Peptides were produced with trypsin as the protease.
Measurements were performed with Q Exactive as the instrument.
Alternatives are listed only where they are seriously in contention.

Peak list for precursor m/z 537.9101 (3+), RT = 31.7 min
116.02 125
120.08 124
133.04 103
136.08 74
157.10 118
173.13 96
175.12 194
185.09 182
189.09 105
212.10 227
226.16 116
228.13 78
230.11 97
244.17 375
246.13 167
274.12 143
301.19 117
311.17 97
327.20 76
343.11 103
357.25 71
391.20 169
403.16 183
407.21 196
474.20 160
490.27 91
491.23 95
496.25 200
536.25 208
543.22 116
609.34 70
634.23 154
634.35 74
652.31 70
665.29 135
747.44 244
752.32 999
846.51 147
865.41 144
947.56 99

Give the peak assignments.
m/z 752.32: y6
m/z 536.25: y4
m/z 407.21: y3
m/z 175.12: y1
m/z 403.16: b3
m/z 246.13: a2
m/z 474.20: b4
m/z 634.23: b5
m/z 865.41: y7
m/z 274.12: b2
m/z 665.29: y5
m/z 133.04: a1

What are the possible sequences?
C[Carbamidomethyl]LEAC[Carbamidomethyl]LISEETMR
Certainty: 0.99

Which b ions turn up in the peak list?
b2, b3, b4 and b5.

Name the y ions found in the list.
y1, y3, y4, y5, y6 and y7.